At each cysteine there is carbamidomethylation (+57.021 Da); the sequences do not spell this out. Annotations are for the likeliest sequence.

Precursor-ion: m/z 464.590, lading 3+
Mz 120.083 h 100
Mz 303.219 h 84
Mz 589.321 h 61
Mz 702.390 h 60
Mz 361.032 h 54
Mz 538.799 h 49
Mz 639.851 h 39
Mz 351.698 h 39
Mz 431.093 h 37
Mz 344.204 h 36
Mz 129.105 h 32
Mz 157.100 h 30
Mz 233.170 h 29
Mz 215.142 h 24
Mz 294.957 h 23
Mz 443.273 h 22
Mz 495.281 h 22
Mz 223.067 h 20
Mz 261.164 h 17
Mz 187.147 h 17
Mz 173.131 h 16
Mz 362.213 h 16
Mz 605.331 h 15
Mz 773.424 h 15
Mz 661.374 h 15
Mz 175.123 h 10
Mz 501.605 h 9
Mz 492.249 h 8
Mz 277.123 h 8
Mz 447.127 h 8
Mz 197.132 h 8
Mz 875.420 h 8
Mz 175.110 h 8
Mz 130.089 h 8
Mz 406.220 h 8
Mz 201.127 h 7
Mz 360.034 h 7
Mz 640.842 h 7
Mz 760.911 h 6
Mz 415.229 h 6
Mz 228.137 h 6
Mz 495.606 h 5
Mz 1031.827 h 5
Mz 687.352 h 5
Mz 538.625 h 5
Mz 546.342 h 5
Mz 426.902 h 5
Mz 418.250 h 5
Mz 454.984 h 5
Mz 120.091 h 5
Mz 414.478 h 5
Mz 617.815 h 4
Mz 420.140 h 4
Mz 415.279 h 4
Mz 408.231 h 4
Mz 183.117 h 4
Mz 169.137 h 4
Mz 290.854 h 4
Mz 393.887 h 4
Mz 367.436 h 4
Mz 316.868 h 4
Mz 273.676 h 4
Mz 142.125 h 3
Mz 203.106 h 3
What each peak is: y1 +R at 175.123 | y2 +K at 303.219 | y3 +D at 418.250 | y4 +K at 546.342 | y4²⁺ at 273.676 | y5 +D at 661.374 | y8²⁺ +AEK at 495.281 | y9²⁺ +S at 538.799 | y10²⁺ +T at 589.321 | y11²⁺ +T at 639.851 | y11³⁺ at 426.902 | b2 +LT at 215.142 | b2-H2O at 197.132 | a2 at 187.147
Leading candidate: LTTSAEKDKDKR
Conf.: 90%
Competing matches: n/a
Modifications: none; Monoisotopic mass: 1390.7416 Da; Neutral mass: 1390.748 Da; Residues whose order the peaks leave open: A5-K7

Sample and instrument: The sample under study is from Homo sapiens. MS/MS fragmentation: HCD.